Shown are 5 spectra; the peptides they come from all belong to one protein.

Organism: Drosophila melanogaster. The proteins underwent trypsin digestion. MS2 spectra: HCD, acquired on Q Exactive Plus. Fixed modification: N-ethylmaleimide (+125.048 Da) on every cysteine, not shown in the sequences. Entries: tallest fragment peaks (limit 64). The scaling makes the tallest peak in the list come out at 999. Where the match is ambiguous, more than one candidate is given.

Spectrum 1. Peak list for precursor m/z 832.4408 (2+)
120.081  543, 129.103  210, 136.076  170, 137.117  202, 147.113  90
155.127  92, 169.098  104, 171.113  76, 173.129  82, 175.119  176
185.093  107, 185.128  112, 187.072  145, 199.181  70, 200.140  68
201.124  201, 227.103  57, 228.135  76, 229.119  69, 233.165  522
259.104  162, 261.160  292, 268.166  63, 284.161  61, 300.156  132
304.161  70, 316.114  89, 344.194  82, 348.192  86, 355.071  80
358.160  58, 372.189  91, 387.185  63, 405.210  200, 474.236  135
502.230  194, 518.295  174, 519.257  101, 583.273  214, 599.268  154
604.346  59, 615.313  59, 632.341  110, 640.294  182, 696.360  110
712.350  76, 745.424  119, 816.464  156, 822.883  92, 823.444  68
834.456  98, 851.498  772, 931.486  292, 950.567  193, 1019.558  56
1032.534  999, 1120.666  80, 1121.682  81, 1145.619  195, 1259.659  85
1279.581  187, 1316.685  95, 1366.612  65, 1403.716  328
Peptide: FLSGNITDANILTER - 99%
Peak labels:
175.119,y1+
304.161,y2+
518.295,y4+
745.424,y6+
816.464,y7+
931.486,y8+
1032.534,y9+
1145.619,y10+
1316.685,y12+
1403.716,y13+
261.160,b2+
348.192,b3+
405.210,b4+
519.257,b5+
632.341,b6+
1259.659,b12+
502.230,b5-NH3+
615.313,b6-NH3+
233.165,a2+
604.346,a6+
173.129,internal-LS-CO
187.072,internal-DA
200.140,internal-NI-CO
201.124,internal-LS
228.135,internal-NI
259.104,internal-SGN
372.189,internal-LSGN
120.081,Imm-F

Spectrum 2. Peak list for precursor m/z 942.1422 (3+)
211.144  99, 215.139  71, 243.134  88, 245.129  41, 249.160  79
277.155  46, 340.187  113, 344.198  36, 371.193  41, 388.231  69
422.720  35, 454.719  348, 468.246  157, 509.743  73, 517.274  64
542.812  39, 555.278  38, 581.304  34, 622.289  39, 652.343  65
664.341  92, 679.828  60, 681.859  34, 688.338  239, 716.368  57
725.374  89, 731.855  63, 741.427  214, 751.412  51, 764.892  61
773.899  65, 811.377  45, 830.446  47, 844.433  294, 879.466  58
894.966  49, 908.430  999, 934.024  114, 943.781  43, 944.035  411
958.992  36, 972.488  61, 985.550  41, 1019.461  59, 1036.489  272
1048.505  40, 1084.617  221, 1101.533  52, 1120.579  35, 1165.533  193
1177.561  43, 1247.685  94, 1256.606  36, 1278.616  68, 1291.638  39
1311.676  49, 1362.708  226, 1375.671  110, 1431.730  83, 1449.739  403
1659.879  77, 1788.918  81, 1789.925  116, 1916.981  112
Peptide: LEQTLRPFVYDSPLEQPM[+15.9949]FENVR - 99%
Peak labels:
388.231,y3+
517.274,y4+
664.341,y5+
811.377,y6+
908.430,y7+
454.719,y7++
1036.489,y8+
1165.533,y9+
1278.616,y10+
1375.671,y11+
688.338,y11++
731.855,y12++
1291.638,y21++
243.134,b2+
371.193,b3+
741.427,b6+
985.550,b8+
1084.617,b9+
542.812,b9++
1247.685,b10+
1362.708,b11+
681.859,b11++
1449.739,b12+
725.374,b12++
773.899,b13++
1659.879,b14+
830.446,b14++
1788.918,b15+
894.966,b15++
1916.981,b16+
958.992,b16++
844.433,y7-CH4SO+
422.720,y7-CH4SO++
972.488,y8-CH4SO+
1019.461,y8-NH3+
509.743,y8-H2O++
1101.533,y9-CH4SO+
1311.676,y11-CH4SO+
679.828,y11-NH3++
1431.730,b12-H2O+
716.368,b12-H2O++
764.892,b13-H2O++
215.139,a2+
211.144,internal-PL
245.129,internal-PF
340.187,internal-PLE
344.198,internal-PFV
468.246,internal-PLEQ
622.289,internal-PFVYD
1789.925,b15+ 13C

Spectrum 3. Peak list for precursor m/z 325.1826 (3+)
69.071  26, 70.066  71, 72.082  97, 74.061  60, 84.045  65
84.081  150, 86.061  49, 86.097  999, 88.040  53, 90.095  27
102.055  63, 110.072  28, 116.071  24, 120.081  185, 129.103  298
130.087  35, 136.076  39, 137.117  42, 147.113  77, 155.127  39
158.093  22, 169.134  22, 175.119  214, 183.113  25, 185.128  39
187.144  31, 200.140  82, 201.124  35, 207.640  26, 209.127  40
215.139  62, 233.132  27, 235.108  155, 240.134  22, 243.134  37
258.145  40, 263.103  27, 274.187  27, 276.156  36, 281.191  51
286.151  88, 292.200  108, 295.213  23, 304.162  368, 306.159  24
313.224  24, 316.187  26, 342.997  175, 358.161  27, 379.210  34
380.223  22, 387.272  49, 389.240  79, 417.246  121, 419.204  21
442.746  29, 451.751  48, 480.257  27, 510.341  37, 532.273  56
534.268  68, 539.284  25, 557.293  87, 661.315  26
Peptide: AKLEDLER - 99%
Peak labels:
175.119,y1+
304.162,y2+
417.246,y3+
209.127,y3++
532.273,y4+
661.315,y5+
451.751,y7++
200.140,b2+
313.224,b3+
557.293,b5+
158.093,y1-NH3+
286.151,y2-H2O+
442.746,y7-H2O++
183.113,b2-NH3+
295.213,b3-H2O+
539.284,b5-H2O+
215.139,internal-LE-CO
243.134,internal-LE
358.161,internal-LED
84.045,Imm-E-H2O
84.081,Imm-K-NH3
86.097,Imm-L/I
88.040,Imm-D
102.055,Imm-E

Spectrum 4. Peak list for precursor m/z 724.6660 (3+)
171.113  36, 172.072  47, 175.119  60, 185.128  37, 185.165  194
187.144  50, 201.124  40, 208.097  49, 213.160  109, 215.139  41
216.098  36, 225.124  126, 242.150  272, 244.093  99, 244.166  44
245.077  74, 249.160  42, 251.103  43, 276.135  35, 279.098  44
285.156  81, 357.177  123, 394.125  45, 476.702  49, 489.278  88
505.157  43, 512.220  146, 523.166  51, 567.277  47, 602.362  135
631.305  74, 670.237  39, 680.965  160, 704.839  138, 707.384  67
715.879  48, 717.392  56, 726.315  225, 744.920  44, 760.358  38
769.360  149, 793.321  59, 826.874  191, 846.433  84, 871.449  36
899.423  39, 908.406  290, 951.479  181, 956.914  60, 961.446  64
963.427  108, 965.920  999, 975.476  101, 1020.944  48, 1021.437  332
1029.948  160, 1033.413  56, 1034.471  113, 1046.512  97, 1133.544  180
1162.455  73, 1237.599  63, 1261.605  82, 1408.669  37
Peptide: IQDYDEFQSAEEDLGREK - 99%
Peak labels:
489.278,y4+
602.362,y5+
717.392,y6+
846.433,y7+
975.476,y8+
1046.512,y9+
1133.544,y10+
567.277,y10++
1261.605,y11+
631.305,y11++
1408.669,y12+
704.839,y12++
769.360,y13++
826.874,y14++
908.406,y15++
965.920,y16++
1029.948,y17++
242.150,b2+
357.177,b3+
760.358,y13-H2O++
956.914,y16-H2O++
1020.944,y17-H2O++
225.124,b2-NH3+
171.113,internal-LG
216.098,internal-QS
244.093,internal-QD
245.077,internal-DE
251.103,internal-DY-CO
276.135,internal-FQ
279.098,internal-DY
394.125,internal-DYD
523.166,internal-DYDE

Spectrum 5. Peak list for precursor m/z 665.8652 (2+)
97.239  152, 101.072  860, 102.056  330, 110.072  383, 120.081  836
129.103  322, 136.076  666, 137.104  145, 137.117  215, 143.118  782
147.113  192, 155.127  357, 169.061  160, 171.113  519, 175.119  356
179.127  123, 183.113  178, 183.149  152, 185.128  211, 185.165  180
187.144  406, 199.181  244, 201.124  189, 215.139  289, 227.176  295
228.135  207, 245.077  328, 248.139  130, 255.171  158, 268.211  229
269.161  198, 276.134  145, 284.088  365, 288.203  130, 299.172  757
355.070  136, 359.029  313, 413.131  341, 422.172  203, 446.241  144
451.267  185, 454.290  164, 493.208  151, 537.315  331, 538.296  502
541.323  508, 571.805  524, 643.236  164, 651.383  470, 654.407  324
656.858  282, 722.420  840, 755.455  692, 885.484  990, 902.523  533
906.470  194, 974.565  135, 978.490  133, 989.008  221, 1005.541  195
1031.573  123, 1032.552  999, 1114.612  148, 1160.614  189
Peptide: GIQFYALSYIR - 99%
Peak labels:
175.119,y1+
288.203,y2+
451.267,y3+
538.296,y4+
651.383,y5+
722.420,y6+
885.484,y7+
1032.552,y8+
1160.614,y9+
171.113,b2+
299.172,b3+
446.241,b4+
571.805,y9-H2O++
143.118,a2+
656.858,p-H2O++
183.113,internal-LS-H2O
185.128,internal-AL
201.124,internal-LS
248.139,internal-QF-CO
276.134,internal-QF
101.072,Imm-Q
120.081,Imm-F
136.076,Imm-Y

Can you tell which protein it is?
Augmin complex subunit dgt3 (dgt3, Q9W2P0).

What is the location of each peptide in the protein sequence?
FLSGNITDANILTER (35-49), IQDYDEFQSAEEDLGREK (211-228), AKLEDLER (229-236), GIQFYALSYIR (237-247), LEQTLRPFVYDSPLEQPMFENVR (462-484).

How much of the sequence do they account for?
covered=75; length=565 residues; coverage=13%